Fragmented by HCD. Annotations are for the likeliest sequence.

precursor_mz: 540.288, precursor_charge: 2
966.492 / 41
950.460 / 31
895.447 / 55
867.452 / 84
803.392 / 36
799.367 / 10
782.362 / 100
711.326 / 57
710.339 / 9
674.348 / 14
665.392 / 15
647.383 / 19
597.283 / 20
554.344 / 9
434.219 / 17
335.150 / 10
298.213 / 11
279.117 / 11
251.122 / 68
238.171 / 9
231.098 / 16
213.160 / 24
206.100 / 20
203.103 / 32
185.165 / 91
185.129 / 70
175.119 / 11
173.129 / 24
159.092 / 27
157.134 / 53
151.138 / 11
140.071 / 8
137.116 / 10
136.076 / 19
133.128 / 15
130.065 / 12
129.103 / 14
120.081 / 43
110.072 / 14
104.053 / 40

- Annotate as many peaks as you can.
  {"y6": 782.362, "b2": 185.129, "y5": 711.326, "y7": 895.447, "a2": 157.134, "y8": 966.492, "y4": 597.283, "Y immonium": 136.076, "y3": 434.219, "b3": 298.213, "y1": 175.119, "y2": 335.150}

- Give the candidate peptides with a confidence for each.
  IAIANYVC[+57.0215]R [0.99]

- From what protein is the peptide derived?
  Gamma-interferon-inducible protein 16 (IFI16, Q16666), residues 630 to 638.